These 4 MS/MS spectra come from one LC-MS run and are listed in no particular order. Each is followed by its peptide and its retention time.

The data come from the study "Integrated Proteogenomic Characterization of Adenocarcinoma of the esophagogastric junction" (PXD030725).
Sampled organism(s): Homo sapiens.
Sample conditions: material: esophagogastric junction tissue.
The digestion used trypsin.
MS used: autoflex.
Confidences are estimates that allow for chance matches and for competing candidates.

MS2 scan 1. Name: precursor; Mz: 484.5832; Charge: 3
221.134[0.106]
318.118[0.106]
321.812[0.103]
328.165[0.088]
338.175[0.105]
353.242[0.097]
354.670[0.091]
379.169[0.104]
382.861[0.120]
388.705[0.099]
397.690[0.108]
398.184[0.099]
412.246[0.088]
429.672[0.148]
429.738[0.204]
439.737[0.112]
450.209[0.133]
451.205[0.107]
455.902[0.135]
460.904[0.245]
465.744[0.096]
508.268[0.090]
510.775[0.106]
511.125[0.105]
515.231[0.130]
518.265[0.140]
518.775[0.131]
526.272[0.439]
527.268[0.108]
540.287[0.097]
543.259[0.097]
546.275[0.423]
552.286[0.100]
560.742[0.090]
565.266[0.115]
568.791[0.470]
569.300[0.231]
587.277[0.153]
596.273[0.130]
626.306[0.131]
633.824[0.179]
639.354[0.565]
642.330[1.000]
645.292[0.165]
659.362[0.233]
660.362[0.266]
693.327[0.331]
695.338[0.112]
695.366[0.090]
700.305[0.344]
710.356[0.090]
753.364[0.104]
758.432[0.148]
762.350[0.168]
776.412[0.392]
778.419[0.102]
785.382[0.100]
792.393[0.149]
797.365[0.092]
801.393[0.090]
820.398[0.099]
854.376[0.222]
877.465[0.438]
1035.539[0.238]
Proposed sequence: APFTSATHLDHVR (confidence 99%)
Annotation:
221.134[0.106] = ?
318.118[0.106] = ?
321.812[0.103] = ?
328.165[0.088] = ?
338.175[0.105] = ?
353.242[0.097] = ?
354.670[0.091] = ?
379.169[0.104] = ?
382.861[0.120] = ?
388.705[0.099] = y6++
397.690[0.108] = ?
398.184[0.099] = ?
412.246[0.088] = ?
429.672[0.148] = ?
429.738[0.204] = ?
439.737[0.112] = ?
450.209[0.133] = ?
451.205[0.107] = ?
455.902[0.135] = ?
460.904[0.245] = y12+++
465.744[0.096] = y8-H2O++
508.268[0.090] = y4-H2O
510.775[0.106] = ?
511.125[0.105] = ?
515.231[0.130] = ?
518.265[0.140] = y9++
518.775[0.131] = ?
526.272[0.439] = y4
527.268[0.108] = ?
540.287[0.097] = ?
543.259[0.097] = ?
546.275[0.423] = ?
552.286[0.100] = ?
560.742[0.090] = ?
565.266[0.115] = ?
568.791[0.470] = y10++
569.300[0.231] = ?
587.277[0.153] = ?
596.273[0.130] = ?
626.306[0.131] = ?
633.824[0.179] = y11-NH3++
639.354[0.565] = y5
642.330[1.000] = y11++
645.292[0.165] = ?
659.362[0.233] = ?
660.362[0.266] = ?
693.327[0.331] = ?
695.338[0.112] = ?
695.366[0.090] = ?
700.305[0.344] = ?
710.356[0.090] = ?
753.364[0.104] = ?
758.432[0.148] = ?
762.350[0.168] = ?
776.412[0.392] = y6
778.419[0.102] = ?
785.382[0.100] = ?
792.393[0.149] = ?
797.365[0.092] = ?
801.393[0.090] = ?
820.398[0.099] = ?
854.376[0.222] = ?
877.465[0.438] = y7
1035.539[0.238] = y9
RT: 20.8 min

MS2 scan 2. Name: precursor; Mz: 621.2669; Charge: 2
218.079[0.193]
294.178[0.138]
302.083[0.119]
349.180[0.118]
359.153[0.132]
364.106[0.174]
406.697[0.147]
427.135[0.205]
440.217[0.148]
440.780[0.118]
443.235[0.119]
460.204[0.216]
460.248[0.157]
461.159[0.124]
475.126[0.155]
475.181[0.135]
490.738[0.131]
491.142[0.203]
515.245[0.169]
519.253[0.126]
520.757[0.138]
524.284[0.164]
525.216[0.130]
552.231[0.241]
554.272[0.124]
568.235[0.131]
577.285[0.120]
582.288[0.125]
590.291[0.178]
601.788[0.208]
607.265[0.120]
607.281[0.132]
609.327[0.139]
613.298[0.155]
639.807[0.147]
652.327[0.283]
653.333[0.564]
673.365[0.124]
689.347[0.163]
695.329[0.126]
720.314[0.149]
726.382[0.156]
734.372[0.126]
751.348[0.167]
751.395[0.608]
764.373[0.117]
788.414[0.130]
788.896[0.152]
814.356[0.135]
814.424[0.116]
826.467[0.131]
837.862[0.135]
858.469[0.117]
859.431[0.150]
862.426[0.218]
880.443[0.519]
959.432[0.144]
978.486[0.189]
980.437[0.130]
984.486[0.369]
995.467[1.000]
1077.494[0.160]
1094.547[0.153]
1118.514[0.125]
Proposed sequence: DMN(+0.98)EVETQFK (confidence 99%)
Annotation:
218.079[0.193] = ?
294.178[0.138] = y2
302.083[0.119] = ?
349.180[0.118] = ?
359.153[0.132] = int ETQ
364.106[0.174] = ?
406.697[0.147] = ?
427.135[0.205] = ?
440.217[0.148] = ?
440.780[0.118] = ?
443.235[0.119] = ?
460.204[0.216] = ?
460.248[0.157] = ?
461.159[0.124] = ?
475.126[0.155] = ?
475.181[0.135] = int MN(+0.98)EV
490.738[0.131] = ?
491.142[0.203] = b4
515.245[0.169] = ?
519.253[0.126] = ?
520.757[0.138] = ?
524.284[0.164] = ?
525.216[0.130] = ?
552.231[0.241] = ?
554.272[0.124] = ?
568.235[0.131] = ?
577.285[0.120] = ?
582.288[0.125] = ?
590.291[0.178] = ?
601.788[0.208] = ?
607.265[0.120] = ?
607.281[0.132] = ?
609.327[0.139] = ?
613.298[0.155] = ?
639.807[0.147] = ?
652.327[0.283] = y5
653.333[0.564] = ?
673.365[0.124] = ?
689.347[0.163] = ?
695.329[0.126] = ?
720.314[0.149] = ?
726.382[0.156] = ?
734.372[0.126] = y6-NH3
751.348[0.167] = ?
751.395[0.608] = y6
764.373[0.117] = ?
788.414[0.130] = ?
788.896[0.152] = ?
814.356[0.135] = ?
814.424[0.116] = ?
826.467[0.131] = ?
837.862[0.135] = ?
858.469[0.117] = ?
859.431[0.150] = ?
862.426[0.218] = y7-H2O
880.443[0.519] = y7
959.432[0.144] = ?
978.486[0.189] = ?
980.437[0.130] = ?
984.486[0.369] = ?
995.467[1.000] = y8
1077.494[0.160] = ?
1094.547[0.153] = ?
1118.514[0.125] = ?
RT: 34.9 min

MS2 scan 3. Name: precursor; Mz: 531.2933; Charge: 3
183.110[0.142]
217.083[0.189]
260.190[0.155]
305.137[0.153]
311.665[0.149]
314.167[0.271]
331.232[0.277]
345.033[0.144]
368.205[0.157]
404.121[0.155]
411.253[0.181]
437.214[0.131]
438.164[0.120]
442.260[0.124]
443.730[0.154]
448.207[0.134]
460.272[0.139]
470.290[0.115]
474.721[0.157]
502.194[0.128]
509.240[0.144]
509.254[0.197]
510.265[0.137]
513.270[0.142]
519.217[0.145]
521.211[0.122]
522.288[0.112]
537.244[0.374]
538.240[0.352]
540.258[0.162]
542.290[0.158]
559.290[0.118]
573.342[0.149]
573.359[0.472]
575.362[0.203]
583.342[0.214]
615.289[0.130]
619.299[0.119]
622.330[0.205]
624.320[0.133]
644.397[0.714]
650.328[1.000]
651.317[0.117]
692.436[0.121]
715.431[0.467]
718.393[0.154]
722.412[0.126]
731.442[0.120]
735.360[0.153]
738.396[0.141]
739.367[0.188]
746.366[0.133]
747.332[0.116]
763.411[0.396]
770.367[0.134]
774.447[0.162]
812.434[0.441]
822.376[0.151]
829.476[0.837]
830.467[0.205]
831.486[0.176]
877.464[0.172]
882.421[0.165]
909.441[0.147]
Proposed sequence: VNHGELLNAAIEALK (confidence 99%)
Annotation:
183.110[0.142] = ?
217.083[0.189] = ?
260.190[0.155] = ?
305.137[0.153] = ?
311.665[0.149] = ?
314.167[0.271] = ?
331.232[0.277] = y3
345.033[0.144] = ?
368.205[0.157] = ?
404.121[0.155] = ?
411.253[0.181] = ?
437.214[0.131] = int HGEL
438.164[0.120] = ?
442.260[0.124] = y4-H2O
443.730[0.154] = ?
448.207[0.134] = ?
460.272[0.139] = y4
470.290[0.115] = ?
474.721[0.157] = ?
502.194[0.128] = ?
509.240[0.144] = ?
509.254[0.197] = ?
510.265[0.137] = b10++
513.270[0.142] = ?
519.217[0.145] = ?
521.211[0.122] = ?
522.288[0.112] = ?
537.244[0.374] = b5
538.240[0.352] = ?
540.258[0.162] = ?
542.290[0.158] = ?
559.290[0.118] = ?
573.342[0.149] = ?
573.359[0.472] = y5
575.362[0.203] = ?
583.342[0.214] = ?
615.289[0.130] = ?
619.299[0.119] = ?
622.330[0.205] = b12-H2O++
624.320[0.133] = ?
644.397[0.714] = y6
650.328[1.000] = b6
651.317[0.117] = ?
692.436[0.121] = ?
715.431[0.467] = y7
718.393[0.154] = ?
722.412[0.126] = ?
731.442[0.120] = ?
735.360[0.153] = ?
738.396[0.141] = y14-NH3++
739.367[0.188] = ?
746.366[0.133] = ?
747.332[0.116] = ?
763.411[0.396] = b7
770.367[0.134] = ?
774.447[0.162] = ?
812.434[0.441] = ?
822.376[0.151] = ?
829.476[0.837] = y8
830.467[0.205] = ?
831.486[0.176] = ?
877.464[0.172] = b8
882.421[0.165] = ?
909.441[0.147] = ?
RT: 60.5 min

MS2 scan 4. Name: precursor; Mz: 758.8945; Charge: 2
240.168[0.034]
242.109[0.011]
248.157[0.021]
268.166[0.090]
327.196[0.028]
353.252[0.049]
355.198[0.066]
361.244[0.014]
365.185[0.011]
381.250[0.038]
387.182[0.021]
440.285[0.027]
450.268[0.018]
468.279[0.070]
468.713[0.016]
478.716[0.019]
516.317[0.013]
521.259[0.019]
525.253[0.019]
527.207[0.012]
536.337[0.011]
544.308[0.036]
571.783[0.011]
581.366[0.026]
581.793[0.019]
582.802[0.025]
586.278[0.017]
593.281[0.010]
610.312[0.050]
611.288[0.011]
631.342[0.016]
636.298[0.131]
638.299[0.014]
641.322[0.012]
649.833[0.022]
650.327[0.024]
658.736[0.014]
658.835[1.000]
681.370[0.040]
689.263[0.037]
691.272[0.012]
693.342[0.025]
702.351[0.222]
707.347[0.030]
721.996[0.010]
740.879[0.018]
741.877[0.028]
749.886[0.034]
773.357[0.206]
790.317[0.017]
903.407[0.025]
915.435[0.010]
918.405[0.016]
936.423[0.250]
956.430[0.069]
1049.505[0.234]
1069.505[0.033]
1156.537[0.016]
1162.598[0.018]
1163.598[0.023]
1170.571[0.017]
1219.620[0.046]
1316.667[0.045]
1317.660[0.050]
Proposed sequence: LSPGIIYHC(+57.02)DLTK (confidence 99%)
Annotation:
240.168[0.034] = ?
242.109[0.011] = ?
248.157[0.021] = y2
268.166[0.090] = int PGI
327.196[0.028] = ?
353.252[0.049] = ?
355.198[0.066] = b4
361.244[0.014] = y3
365.185[0.011] = ?
381.250[0.038] = int PGII
387.182[0.021] = y6++
440.285[0.027] = a5
450.268[0.018] = b5-H2O
468.279[0.070] = b5
468.713[0.016] = y7++
478.716[0.019] = ?
516.317[0.013] = ?
521.259[0.019] = b9++
525.253[0.019] = y8++
527.207[0.012] = ?
536.337[0.011] = ?
544.308[0.036] = int PGIIY
571.783[0.011] = ?
581.366[0.026] = b6
581.793[0.019] = y9++
582.802[0.025] = ?
586.278[0.017] = ?
593.281[0.010] = ?
610.312[0.050] = y10++
611.288[0.011] = ?
631.342[0.016] = ?
636.298[0.131] = y5
638.299[0.014] = ?
641.322[0.012] = ?
649.833[0.022] = y11-H2O++
650.327[0.024] = y11-NH3++
658.736[0.014] = ?
658.835[1.000] = y11++
681.370[0.040] = int PGIIYH
689.263[0.037] = ?
691.272[0.012] = ?
693.342[0.025] = y12-H2O++
702.351[0.222] = y12++
707.347[0.030] = ?
721.996[0.010] = ?
740.879[0.018] = ?
741.877[0.028] = ?
749.886[0.034] = p-H2O++
773.357[0.206] = y6
790.317[0.017] = ?
903.407[0.025] = ?
915.435[0.010] = ?
918.405[0.016] = y7-H2O
936.423[0.250] = y7
956.430[0.069] = ?
1049.505[0.234] = y8
1069.505[0.033] = ?
1156.537[0.016] = b10
1162.598[0.018] = y9
1163.598[0.023] = y9 13C
1170.571[0.017] = ?
1219.620[0.046] = y10
1316.667[0.045] = y11
1317.660[0.050] = y11 13C
RT: 39.4 min